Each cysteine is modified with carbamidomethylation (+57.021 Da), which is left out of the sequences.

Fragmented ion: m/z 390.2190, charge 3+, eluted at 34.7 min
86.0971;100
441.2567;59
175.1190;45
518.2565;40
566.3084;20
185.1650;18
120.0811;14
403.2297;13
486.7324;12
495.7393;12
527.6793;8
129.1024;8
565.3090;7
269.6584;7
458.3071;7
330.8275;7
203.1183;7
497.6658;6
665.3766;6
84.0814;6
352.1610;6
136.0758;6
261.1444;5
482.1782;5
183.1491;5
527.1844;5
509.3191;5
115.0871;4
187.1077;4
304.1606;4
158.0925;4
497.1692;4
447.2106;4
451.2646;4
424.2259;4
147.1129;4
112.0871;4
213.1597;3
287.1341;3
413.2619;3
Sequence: GRLNPLDVER (confident, 99%)
Mods: none; Elemental formula: C49H85N17O16; Explained intensity: 60%; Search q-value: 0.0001; Neutral mass: 1167.635 Da; Stretches of unproven order: G1-N4
Peak assignments: 86.0971: imm(L/I) | 112.0871: imm(R-NH3) | 158.0925: y1-NH3 | 175.1190: y1 | 261.1444: b5-NH3^2 | 269.6584: b5^2 | 287.1341: y2-NH3 | 304.1606: y2 | 403.2297: y3 | 413.2619: a4 | 424.2259: b4-NH3 | 441.2567: b4 | 518.2565: y4

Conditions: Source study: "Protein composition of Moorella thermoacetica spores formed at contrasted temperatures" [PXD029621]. Sample source (organism): Moorella thermoacetica ATCC 39073. Sample details: strain: ATCC 39073; material: spores; treatment: sporulation at 55 °C; medium: meat liver agar; extract: total spore protein extract. For digestion, trypsin was used. Precursors were fragmented using HCD; instrument: Exactive Plus.